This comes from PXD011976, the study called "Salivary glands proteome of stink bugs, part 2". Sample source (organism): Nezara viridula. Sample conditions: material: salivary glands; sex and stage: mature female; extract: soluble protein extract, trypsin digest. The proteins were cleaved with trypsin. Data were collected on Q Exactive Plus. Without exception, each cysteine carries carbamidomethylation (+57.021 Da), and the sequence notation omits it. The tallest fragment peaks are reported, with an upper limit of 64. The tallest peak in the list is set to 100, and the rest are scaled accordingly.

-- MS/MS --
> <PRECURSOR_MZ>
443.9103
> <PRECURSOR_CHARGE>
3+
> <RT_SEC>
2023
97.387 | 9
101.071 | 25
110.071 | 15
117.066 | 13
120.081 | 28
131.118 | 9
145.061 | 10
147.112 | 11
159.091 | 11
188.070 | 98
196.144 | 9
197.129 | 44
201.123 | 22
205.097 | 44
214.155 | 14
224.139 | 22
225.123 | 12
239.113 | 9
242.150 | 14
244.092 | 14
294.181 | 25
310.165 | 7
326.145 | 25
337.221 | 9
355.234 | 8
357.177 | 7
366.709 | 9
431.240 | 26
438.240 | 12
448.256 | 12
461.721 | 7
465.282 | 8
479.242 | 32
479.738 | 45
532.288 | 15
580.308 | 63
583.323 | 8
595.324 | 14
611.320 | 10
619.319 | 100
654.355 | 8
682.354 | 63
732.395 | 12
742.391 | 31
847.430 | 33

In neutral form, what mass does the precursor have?
Neutral mass: 1328.709 Da; formula: (m/z − 1.00728) × 3.

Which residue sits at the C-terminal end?
Lysine, K.

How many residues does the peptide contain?
11 residues long.

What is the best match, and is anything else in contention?
1. QLIQDLSTHFK: confident

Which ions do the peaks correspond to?
101.071 a1
110.071 imm. H
120.081 imm. F
147.112 y1
201.123 internal-LS
214.155 a2
224.139 b2-H2O
225.123 b2-NH3
239.113 internal-TH
242.150 b2
244.092 internal-QD
294.181 y2
310.165 y5^2+
326.145 internal-STH
337.221 b3-H2O
355.234 b3
357.177 internal-IQD
366.709 y6^2+
431.240 y3
465.282 b4-H2O
479.242 y8-H2O^2+
479.738 y8-NH3^2+
532.288 y4
580.308 b5-H2O
619.319 y5
847.430 y7

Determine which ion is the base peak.
The peak at m/z 619.319 is assigned to y5, which represents the last 5 residues (STHFK), charge 1+.